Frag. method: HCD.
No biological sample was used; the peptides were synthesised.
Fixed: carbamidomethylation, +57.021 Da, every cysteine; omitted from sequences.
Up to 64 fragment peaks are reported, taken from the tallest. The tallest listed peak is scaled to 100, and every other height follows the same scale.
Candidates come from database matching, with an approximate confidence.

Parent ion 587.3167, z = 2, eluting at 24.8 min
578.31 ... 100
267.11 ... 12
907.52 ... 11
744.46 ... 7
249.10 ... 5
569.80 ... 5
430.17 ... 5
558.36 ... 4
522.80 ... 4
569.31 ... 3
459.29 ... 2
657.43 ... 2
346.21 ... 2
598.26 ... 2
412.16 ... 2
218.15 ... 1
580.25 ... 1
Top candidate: EHYSVVIQAK
Estimated confidence: 99%
Mods: none
Formula: C53H84N14O16
Monoisotopic mass: 1172.6190 Da
Mass error: -0.1 ppm
Share of listed intensity explained: 95%
Cleavages seen: 8 of 9
Peak labels: y_2 +AK at 218.15 | y_3 +Q at 346.21 | y_4 +I at 459.29 | y_5 +V at 558.36 | y_6 +V at 657.43 | y_7 +S at 744.46 | y_8 +Y at 907.52 | y_9 2+ +H at 522.80 | b_2 +EH at 267.11 | b_3 +Y at 430.17 | b_2-H2O at 249.10 | b_3-H2O at 412.16 | b_5-H2O at 598.26 | p-H2O 2+ at 578.31